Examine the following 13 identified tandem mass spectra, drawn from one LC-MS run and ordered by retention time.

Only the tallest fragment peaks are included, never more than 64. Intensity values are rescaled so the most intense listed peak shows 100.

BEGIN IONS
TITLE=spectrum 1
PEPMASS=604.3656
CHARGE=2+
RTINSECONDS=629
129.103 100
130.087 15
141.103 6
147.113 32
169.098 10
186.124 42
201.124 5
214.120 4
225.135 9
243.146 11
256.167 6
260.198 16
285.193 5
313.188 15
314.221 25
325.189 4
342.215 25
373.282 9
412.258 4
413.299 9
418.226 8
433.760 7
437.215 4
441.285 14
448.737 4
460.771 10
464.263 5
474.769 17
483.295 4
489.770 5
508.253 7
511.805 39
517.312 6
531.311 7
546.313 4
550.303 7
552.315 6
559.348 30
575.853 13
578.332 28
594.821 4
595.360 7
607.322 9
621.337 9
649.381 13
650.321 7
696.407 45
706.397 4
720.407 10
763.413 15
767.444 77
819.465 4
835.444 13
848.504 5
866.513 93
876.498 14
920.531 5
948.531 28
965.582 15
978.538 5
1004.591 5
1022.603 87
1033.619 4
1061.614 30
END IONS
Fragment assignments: 129.103 y1-H2O | 130.087 y1-NH3 | 147.113 y1 | 169.098 b2-NH3 | 186.124 b2 | 225.135 b3-H2O | 243.146 b3 | 256.167 int(GVV) | 260.198 y2 | 285.193 int(KGV) | 314.221 a4 | 342.215 b4 | 373.282 y3 | 418.226 b9^2 | 433.760 y8^2 | 437.215 int(HGEL) | 441.285 b5 | 474.769 b10^2 | 483.295 y9^2 | 511.805 y10^2 | 531.311 b11^2 | 559.348 y5 | 575.853 y11^2 | 595.360 precursor-H2O^2 | 649.381 b7 | 696.407 y6 | 706.397 b8 | 767.444 y7 | 835.444 b9 | 848.504 y8-H2O | 866.513 y8 | 920.531 a10 | 948.531 b10 | 965.582 y9 | 1004.591 y10-H2O | 1022.603 y10 | 1033.619 a11 | 1061.614 b11
Putative IDs:
  GKGVVAHGELLK	high
Monoisotopic mass: 1206.7085 Da
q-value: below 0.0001
Order not fixed by the main ion series: none

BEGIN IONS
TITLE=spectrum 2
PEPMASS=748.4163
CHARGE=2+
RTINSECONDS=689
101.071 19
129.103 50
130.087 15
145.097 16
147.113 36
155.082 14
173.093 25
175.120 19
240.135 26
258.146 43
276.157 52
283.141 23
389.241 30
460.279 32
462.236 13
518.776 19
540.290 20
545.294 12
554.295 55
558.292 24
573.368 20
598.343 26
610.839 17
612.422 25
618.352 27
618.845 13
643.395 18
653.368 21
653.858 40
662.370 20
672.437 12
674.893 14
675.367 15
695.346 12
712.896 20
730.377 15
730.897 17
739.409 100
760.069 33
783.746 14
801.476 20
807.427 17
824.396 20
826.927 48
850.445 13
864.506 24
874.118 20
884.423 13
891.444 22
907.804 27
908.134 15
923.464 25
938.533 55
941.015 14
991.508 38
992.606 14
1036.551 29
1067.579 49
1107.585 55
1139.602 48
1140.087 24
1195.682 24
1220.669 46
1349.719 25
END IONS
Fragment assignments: 101.071 imm Q | 129.103 y1-H2O | 130.087 y1-NH3 | 145.097 a2 | 147.113 y1 | 155.082 b2-H2O | 173.093 b2 | 258.146 y2-H2O | 276.157 y2 | 283.141 b3-H2O | 389.241 y3 | 460.279 y4 | 462.236 b8^2 | 518.776 b9^2 | 545.294 b10-H2O^2 | 554.295 b10^2 | 558.292 b5 | 573.368 y5 | 598.343 y10^2 | 610.839 b11^2 | 653.368 y11-H2O^2 | 653.858 y11-NH3^2 | 662.370 y11^2 | 672.437 y6 | 675.367 b12^2 | 695.346 b6 | 712.896 y12^2 | 739.409 precursor-H2O^2 | 801.476 y7 | 824.396 b7 | 923.464 b8 | 938.533 y8 | 1036.551 b9 | 1067.579 y9 | 1107.585 b10 | 1195.682 y10 | 1220.669 b11 | 1349.719 b12
Putative IDs:
  ATQKEHEVLAIEK	high
Monoisotopic mass: 1494.8042 Da
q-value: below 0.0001
Order not fixed by the main ion series: none

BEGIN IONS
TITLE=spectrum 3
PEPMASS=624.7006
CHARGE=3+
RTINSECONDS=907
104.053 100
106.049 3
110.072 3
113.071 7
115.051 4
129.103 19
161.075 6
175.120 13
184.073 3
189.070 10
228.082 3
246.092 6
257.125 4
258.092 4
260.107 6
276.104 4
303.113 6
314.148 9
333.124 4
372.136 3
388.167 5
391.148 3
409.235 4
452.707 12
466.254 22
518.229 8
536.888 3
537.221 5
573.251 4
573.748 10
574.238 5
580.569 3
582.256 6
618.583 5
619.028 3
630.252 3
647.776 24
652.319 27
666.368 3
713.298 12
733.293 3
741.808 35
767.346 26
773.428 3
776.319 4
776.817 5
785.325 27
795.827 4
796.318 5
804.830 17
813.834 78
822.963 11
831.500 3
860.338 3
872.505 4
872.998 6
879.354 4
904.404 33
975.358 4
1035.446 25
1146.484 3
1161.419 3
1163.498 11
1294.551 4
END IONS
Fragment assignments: 129.103 y1-H2O | 619.028 precursor-NH3^3 | 666.368 y12^2 | 773.428 y14^2 | 822.963 y15^2 | 831.500 y8 | 872.505 y16^2
Putative IDs:
  KVVTIKQDESAVDALKK	fairly high
Monoisotopic mass: 1871.0728 Da
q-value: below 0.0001
Order not fixed by the main ion series: T4-I5, K6-E9, S10-K17
Looks chimeric with: GGMGSGMMQMHDGEGPHR (3+), giving 115.051 b2 | 175.120 y1 | 246.092 b3 | 303.113 b4 | 409.235 y3 | 466.254 y4 | 652.319 y6 | 767.346 y7 | 904.404 y8 | 1035.446 y9 | 1294.551 y11

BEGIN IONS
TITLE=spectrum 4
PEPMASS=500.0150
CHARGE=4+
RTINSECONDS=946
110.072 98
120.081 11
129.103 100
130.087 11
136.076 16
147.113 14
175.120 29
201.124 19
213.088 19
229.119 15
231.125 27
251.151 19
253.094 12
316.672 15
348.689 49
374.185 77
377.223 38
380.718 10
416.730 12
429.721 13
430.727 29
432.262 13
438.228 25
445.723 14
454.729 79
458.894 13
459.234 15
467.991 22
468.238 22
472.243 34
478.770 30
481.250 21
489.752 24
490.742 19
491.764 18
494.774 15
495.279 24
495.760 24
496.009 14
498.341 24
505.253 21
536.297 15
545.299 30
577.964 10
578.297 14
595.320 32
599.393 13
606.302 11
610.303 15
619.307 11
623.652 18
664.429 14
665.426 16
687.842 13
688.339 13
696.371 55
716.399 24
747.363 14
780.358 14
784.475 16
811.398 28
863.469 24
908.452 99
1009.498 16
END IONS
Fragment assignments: 110.072 imm H | 129.103 y1-H2O | 130.087 y1-NH3 | 136.076 imm Y | 147.113 y1 | 201.124 int(DL-CO) | 213.088 int(PD) | 229.119 int(DL) | 251.151 int(HL) | 253.094 int(HD) | 348.689 y5^2 | 380.718 b6^2 | 429.721 b7-NH3^2 | 432.262 y3 | 438.228 b7^2 | 445.723 y7-H2O^2 | 454.729 y7^2 | 458.894 y11^3 | 467.991 y15^4 | 468.238 b12^3 | 494.774 b8^2 | 495.279 int(HLML) | 495.760 precursor-NH3^4 | 496.009 precursor-NH3^4+i | 505.253 y8^2 | 536.297 b9-H2O^2 | 545.299 b9^2 | 577.964 y14^3 | 578.297 y4-NH3 | 595.320 y4 | 610.303 y10-H2O^2 | 619.307 y10^2 | 623.652 y15^3 | 687.842 y11^2 | 688.339 y11^2+i | 696.371 y5 | 811.398 y6 | 908.452 y7 | 1009.498 y8
Putative IDs:
  KHLMLHDLTPDTYREK	high
Monoisotopic mass: 1996.0200 Da
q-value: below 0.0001
Order not fixed by the main ion series: L3-L5, R14-E15

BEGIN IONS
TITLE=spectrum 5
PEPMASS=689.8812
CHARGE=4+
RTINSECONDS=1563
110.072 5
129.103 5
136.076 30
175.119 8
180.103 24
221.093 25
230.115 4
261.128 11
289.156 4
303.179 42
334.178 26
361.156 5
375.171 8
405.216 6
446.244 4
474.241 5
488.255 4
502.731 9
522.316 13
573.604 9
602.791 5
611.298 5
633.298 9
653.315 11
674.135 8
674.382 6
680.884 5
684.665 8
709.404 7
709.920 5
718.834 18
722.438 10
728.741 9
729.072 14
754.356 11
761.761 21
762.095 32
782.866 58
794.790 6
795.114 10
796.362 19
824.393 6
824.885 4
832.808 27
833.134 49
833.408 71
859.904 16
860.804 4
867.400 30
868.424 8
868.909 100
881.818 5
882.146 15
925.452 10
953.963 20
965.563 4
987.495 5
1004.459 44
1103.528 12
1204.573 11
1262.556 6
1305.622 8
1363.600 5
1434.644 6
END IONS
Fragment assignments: 110.072 imm H | 175.119 y1 | 261.128 b2 | 375.171 b3 | 446.244 a4 | 474.241 b4 | 522.316 y4 | 680.884 y12^2 | 709.404 y13^2 | 722.438 y6 | 728.741 y20^3 | 729.072 y20^3+i | 761.761 y21^3 | 762.095 y21^3+i | 794.790 y22^3 | 832.808 y23^3 | 881.818 y24^3 | 882.146 y24^3+i | 965.563 y8
Putative IDs:
  IM(ox)NVVGRPVDELGPINADKSLPIHR	fairly high
Monoisotopic mass: 2755.4803 Da
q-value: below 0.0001
Order not fixed by the main ion series: G6-L12, P14-A17, D18-K19, S20-L21, P22-H24
Looks chimeric with: YGIATGAMTTVHAYTNDQR (3+), giving 221.093 b2 | 303.179 y2 | 334.178 b3 | 405.216 b4 | 633.298 y5 | 796.362 y6 | 867.400 y7 | 1004.459 y8 | 1103.528 y9 | 1204.573 y10 | 1305.622 y11

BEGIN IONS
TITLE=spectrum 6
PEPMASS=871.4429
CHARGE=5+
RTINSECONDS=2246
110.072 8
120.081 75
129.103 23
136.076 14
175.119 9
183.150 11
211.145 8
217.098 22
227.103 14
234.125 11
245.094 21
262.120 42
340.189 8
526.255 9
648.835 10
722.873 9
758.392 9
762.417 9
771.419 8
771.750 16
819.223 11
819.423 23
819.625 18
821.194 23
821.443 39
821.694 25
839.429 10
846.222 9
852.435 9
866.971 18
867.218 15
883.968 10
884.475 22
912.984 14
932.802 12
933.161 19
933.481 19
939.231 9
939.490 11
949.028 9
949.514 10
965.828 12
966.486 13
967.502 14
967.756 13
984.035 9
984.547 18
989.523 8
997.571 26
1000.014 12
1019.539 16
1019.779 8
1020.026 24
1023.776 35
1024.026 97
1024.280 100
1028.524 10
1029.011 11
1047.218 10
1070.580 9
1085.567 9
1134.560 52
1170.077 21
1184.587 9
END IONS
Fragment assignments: 120.081 imm F | 129.103 y1-H2O | 136.076 imm Y | 234.125 a2 | 245.094 b2-NH3 | 262.120 b2 | 340.189 int(PEL) | 526.255 int(PELAD) | 762.417 y13^2 | 819.223 y37^5 | 819.423 b23^3 | 883.968 y15^2 | 932.802 y25^3 | 965.828 y26^3 | 989.523 y8-NH3 | 1000.014 y17^2 | 1020.026 y18-NH3^2 | 1028.524 y18^2 | 1047.218 y28^3 | 1134.560 y20^2 | 1170.077 y21^2
Putative IDs:
  FNPELADQGKNPFVLESKAPDGTMQDFLAGENRYALLEK	fairly high
Monoisotopic mass: 4352.1423 Da
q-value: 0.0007
Order not fixed by the main ion series: F1-N2, P3-N11, P12-F13, L15-K18, P20-D21, Q25-D26, F27-K39

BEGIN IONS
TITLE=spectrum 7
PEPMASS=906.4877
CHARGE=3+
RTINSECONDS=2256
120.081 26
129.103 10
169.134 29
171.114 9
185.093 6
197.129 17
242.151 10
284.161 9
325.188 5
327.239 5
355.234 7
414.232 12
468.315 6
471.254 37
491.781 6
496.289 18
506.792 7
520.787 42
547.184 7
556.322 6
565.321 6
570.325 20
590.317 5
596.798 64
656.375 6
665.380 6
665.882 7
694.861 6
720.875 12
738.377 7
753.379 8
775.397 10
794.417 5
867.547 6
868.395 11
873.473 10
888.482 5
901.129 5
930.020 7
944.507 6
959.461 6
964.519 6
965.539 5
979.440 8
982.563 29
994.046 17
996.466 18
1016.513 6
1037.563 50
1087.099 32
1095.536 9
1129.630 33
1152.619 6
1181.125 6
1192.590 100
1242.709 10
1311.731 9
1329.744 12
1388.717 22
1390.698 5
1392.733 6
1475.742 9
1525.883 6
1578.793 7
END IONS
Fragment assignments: 120.081 imm F | 129.103 y1-H2O | 169.134 int(PV-CO) | 171.114 b2 | 185.093 int(SP) | 197.129 int(PV) | 242.151 b3 | 284.161 int(SPV) | 325.188 int(PVQ) | 327.239 a4 | 355.234 b4 | 468.315 b5 | 491.781 b10^2 | 565.321 b11^2 | 590.317 y5 | 596.798 y10^2 | 656.375 b13-H2O^2 | 665.380 b13^2 | 665.882 b13^2+i | 694.861 y12^2 | 738.377 y13^2 | 753.379 y6 | 868.395 y7 | 965.539 b10-NH3 | 979.440 y8-NH3 | 982.563 b10 | 996.466 y8 | 1095.536 y9 | 1129.630 b11 | 1192.590 y10 | 1242.709 b12 | 1311.731 b13-H2O | 1329.744 b13 | 1388.717 y12 | 1475.742 y13 | 1525.883 b15
Putative IDs:
  VAAILKGDVDFISPVPVQDYDQLSK	high
Monoisotopic mass: 2716.4323 Da
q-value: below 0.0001
Order not fixed by the main ion series: V1-A2, K6-D10, P14-V15, D21-K25

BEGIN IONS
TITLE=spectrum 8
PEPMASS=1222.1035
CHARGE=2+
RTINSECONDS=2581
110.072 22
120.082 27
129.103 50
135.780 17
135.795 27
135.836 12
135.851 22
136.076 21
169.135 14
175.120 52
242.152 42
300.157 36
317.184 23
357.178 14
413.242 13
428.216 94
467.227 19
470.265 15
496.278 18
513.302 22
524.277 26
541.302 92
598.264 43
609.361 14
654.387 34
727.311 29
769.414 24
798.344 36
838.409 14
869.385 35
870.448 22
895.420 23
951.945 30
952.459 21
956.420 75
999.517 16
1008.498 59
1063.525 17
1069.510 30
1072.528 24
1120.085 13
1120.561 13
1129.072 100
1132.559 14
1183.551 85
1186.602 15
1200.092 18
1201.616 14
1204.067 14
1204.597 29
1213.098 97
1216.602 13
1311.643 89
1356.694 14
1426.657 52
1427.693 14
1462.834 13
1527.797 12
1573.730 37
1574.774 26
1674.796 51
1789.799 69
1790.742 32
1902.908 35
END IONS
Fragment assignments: 120.082 imm F | 136.076 imm Y | 175.120 y1 | 242.152 int(LQ) | 300.157 b3 | 357.178 int(DLQ) | 428.216 b4 | 467.227 y3 | 470.265 int(DLQL) | 513.302 a5 | 524.277 b5-NH3 | 541.302 b5 | 598.264 y4 | 654.387 b6 | 727.311 y5 | 769.414 b7 | 798.344 y6 | 869.385 y7 | 895.420 y15^2 | 951.945 y16^2 | 956.420 y8 | 999.517 b9-H2O | 1008.498 y17^2 | 1063.525 y18-H2O^2 | 1069.510 y9 | 1072.528 y18^2 | 1120.561 y19-NH3^2 | 1129.072 y19^2 | 1132.559 b10 | 1183.551 y10 | 1213.098 precursor-H2O^2 | 1311.643 y11 | 1356.694 b12-H2O | 1426.657 y12 | 1573.730 y13 | 1674.796 y14 | 1789.799 y15 | 1902.908 y16
Putative IDs:
  ADLQLLDTFDKNLSAAEMYER	high
Monoisotopic mass: 2442.1737 Da
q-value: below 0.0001
Order not fixed by the main ion series: A1-D2, Y19-E20

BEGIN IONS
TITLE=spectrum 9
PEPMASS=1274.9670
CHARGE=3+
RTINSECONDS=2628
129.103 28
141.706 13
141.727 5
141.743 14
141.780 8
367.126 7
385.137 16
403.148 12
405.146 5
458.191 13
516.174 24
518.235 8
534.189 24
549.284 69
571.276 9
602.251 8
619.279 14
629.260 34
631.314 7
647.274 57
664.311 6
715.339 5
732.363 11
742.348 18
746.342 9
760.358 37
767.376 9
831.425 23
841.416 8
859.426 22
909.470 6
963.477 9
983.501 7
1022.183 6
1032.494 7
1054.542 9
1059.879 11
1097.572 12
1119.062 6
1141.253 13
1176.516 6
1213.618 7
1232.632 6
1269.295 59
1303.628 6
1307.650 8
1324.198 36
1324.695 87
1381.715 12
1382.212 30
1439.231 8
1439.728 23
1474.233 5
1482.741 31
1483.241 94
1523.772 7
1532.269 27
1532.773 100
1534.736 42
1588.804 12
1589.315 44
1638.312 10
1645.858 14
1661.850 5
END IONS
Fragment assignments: 385.137 b4-H2O | 403.148 b4 | 405.146 int(GSEM) | 516.174 b5-H2O | 534.189 b5 | 549.284 y5 | 571.276 int(PEGTSV) | 619.279 a6 | 629.260 b6-H2O | 647.274 b6 | 664.311 y6 | 732.363 a7 | 742.348 b7-H2O | 760.358 b7 | 767.376 y14^2 | 831.425 y15^2 | 841.416 b8-H2O | 859.426 b8 | 909.470 y17^2 | 963.477 y8 | 1176.516 b11 | 1269.295 precursor-NH3^3 | 1307.650 y12 | 1324.198 y25^2 | 1324.695 y25^2+i | 1381.715 y26^2 | 1382.212 y26^2+i | 1482.741 y28^2 | 1483.241 y28^2+i | 1532.269 y29^2 | 1588.804 y30^2 | 1661.850 y15
Putative IDs:
  EGSEMLIVSDDPSKVEAAFGVKPEGTSVWLDGVMSR	fairly high
Monoisotopic mass: 3821.8492 Da
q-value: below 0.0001
Order not fixed by the main ion series: E1-E4, S9-D10, P12-F19, G20-V21, P23-E24, G25-V28, W29-L30, G32-R36

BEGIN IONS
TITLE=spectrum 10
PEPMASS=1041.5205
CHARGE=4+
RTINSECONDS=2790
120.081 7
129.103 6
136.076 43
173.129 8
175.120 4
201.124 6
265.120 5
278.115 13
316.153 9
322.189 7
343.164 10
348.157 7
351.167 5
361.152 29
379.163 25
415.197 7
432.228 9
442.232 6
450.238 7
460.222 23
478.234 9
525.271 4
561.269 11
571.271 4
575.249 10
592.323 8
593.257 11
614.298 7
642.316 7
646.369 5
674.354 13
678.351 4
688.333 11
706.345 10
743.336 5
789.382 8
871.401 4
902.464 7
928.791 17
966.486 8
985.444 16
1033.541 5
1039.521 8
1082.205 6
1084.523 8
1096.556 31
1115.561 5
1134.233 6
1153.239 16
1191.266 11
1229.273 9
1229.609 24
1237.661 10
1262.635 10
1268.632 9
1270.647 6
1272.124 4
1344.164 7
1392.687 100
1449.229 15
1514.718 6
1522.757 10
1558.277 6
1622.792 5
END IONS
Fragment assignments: 120.081 imm F | 136.076 imm Y | 173.129 int(TV-CO) | 175.120 y1 | 201.124 int(TV) | 265.120 int(YT) | 278.115 b3 | 316.153 int(TVD) | 322.189 y2 | 343.164 int(DLGG) | 348.157 int(EAF) | 351.167 a4 | 361.152 b4-H2O | 379.163 b4 | 450.238 a5 | 460.222 b5-H2O | 478.234 b5 | 575.249 b6-H2O | 593.257 b6 | 614.298 y4 | 678.351 a7 | 688.333 b7-H2O | 706.345 b7 | 743.336 y5 | 871.401 y6 | 928.791 y24^3 | 966.486 y25^3 | 985.444 y7 | 1082.205 y28^3 | 1084.523 y8 | 1096.556 y18^2 | 1134.233 y30^3 | 1153.239 y31^3 | 1229.273 y33^3 | 1229.609 y33^3+i | 1268.632 y10 | 1272.124 y21^2 | 1344.164 y23^2 | 1392.687 y24^2 | 1449.229 y25^2 | 1514.718 y12 | 1522.757 y26^2 | 1558.277 y27^2 | 1622.792 y28^2
Putative IDs:
  GGYTVDLGGVEAFLPGSHVDLRPVPDMDALVNQEYEFR	high
Monoisotopic mass: 4162.0106 Da
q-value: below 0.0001
Order not fixed by the main ion series: G1-Y3, G9-V10, G16-S17, H18-D20, L21-D26, M27-D28, A29-L30, Y35-E36

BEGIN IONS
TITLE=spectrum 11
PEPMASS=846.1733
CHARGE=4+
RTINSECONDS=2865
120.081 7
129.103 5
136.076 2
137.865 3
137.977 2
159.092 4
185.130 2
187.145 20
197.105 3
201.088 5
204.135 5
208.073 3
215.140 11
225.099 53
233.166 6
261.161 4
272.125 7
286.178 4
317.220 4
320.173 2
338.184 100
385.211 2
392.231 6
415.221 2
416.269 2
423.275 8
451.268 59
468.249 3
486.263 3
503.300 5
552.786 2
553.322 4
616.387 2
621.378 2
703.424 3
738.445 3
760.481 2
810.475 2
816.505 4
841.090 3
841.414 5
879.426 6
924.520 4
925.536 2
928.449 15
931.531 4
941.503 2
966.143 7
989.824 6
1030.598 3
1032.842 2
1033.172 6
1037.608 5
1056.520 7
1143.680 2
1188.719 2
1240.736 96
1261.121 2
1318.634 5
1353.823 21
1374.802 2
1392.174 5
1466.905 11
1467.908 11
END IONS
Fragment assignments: 120.081 imm F | 136.076 imm Y | 187.145 a2 | 215.140 b2 | 272.125 int(AEA) | 286.178 b3 | 385.211 int(LAEA) | 415.221 b4 | 416.269 y4 | 468.249 b5-H2O | 486.263 b5 | 552.786 y9^2 | 553.322 y5 | 810.475 y7 | 841.090 y21^3 | 879.426 y22^3 | 928.449 y23^3 | 941.503 y8 | 966.143 y24^3 | 989.824 y25^3 | 1032.842 y26^3 | 1033.172 y26^3+i | 1056.520 y27^3 | 1261.121 y21^2 | 1318.634 y22^2 | 1392.174 y23^2
Putative IDs:
  TLAEALFDTEENIVRLDMSEYMEKHAVAR	fairly high
Monoisotopic mass: 3380.6381 Da
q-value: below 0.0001
Order not fixed by the main ion series: T1-L2, T9-E20, E23-K24, A26-R29
Looks chimeric with: SHIIPLVDLSLWLGK (2+), giving 204.135 y2 | 225.099 b2 | 317.220 y3 | 338.184 b3 | 451.268 b4 | 503.300 y4 | 616.387 y5 | 703.424 y6 | 760.481 b7 | 816.505 y7 | 931.531 y8 | 1030.598 y9 | 1143.680 y10 | 1240.736 y11 | 1353.823 y12 | 1466.905 y13

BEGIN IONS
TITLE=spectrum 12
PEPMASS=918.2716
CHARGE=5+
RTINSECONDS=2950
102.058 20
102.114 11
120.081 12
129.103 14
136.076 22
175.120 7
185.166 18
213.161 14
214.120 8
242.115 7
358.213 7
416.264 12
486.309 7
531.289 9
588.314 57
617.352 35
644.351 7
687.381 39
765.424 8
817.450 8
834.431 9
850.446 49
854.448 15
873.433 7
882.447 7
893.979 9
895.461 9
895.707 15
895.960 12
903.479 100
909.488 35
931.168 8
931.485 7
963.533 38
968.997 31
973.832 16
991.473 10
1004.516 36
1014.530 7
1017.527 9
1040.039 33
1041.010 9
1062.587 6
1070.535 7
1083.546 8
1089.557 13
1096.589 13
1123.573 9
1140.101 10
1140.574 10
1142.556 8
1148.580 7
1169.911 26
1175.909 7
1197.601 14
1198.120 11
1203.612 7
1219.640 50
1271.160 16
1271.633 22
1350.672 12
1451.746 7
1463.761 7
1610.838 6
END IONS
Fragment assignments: 136.076 imm Y | 175.120 y1 | 416.264 y4 | 531.289 y5 | 588.314 b5 | 644.351 b11^2 | 687.381 y7 | 765.424 b13^2 | 850.446 y8 | 893.979 b15^2 | 963.533 y9 | 973.832 b24^3 | 1014.530 b17^2 | 1017.527 b25^3 | 1062.587 y10 | 1089.557 b27^3 | 1175.909 b30^3 | 1271.633 y23-H2O^2 | 1451.746 b24-NH3^2
Putative IDs:
  M(ox)QIKAEEISKIIEEQIQSYEQRVEMSETGTVLYVGDGIAR	fairly high
Monoisotopic mass: 4586.2884 Da
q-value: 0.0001
Order not fixed by the main ion series: M1-A5, E6-I11, I12-E13, E14-Q15, I16-Q17, S18-E24, S26-E27, T28-T30, V34-G35, G37-A39

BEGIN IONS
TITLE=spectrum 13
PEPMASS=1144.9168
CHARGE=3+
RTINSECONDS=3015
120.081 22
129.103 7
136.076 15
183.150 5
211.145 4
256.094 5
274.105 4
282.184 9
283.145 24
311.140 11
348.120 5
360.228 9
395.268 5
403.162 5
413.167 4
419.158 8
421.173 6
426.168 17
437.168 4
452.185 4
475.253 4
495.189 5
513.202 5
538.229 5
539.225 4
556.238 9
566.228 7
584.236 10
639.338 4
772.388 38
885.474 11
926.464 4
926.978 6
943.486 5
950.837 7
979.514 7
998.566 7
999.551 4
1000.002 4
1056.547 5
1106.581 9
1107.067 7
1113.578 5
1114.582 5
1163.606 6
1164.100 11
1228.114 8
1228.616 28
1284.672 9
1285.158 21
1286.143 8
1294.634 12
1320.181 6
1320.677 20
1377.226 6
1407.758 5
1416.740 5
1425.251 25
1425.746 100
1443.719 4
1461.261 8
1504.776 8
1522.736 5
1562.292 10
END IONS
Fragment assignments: 120.081 imm F | 129.103 y1-H2O | 136.076 imm Y | 183.150 int(PL-CO) | 211.145 int(PL) | 256.094 int(DSA-H2O) | 274.105 int(DSA) | 282.184 int(APL) | 283.145 a2 | 311.140 b2 | 360.228 y4 | 395.268 int(PLAI) | 413.167 int(PAED) | 426.168 b3 | 437.168 int(YDSA) | 475.253 y5 | 495.189 b4-H2O | 513.202 b4 | 566.228 b5-H2O | 584.236 b5 | 639.338 int(PLAIED) | 772.388 y8 | 885.474 y9 | 998.566 y10 | 1000.002 y20^2 | 1056.547 y21^2 | 1113.578 y11 | 1114.582 y11+i | 1163.606 y23^2 | 1164.100 y23^2+i | 1228.114 y24^2 | 1284.672 y25^2 | 1320.181 y26^2 | 1416.740 y28-NH3^2 | 1425.251 y28^2 | 1443.719 y15
Putative IDs:
  FYDSAPLAIEDVLNGRIDAAGMDILPAEDAAAK	high
Monoisotopic mass: 3431.6919 Da
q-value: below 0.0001
Order not fixed by the main ion series: F1-Y2, P6-L7, D11-V12, N14-D18, A19-M22, P26-E28, A30-K33

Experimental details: Species in the dataset: Nitratidesulfovibrio vulgaris str. Hildenborough and Methanococcus maripaludis S2. Enzyme used for proteolysis: trypsin. Peptides were fragmented with HCD and the spectra were recorded on Orbitrap Exploris 480.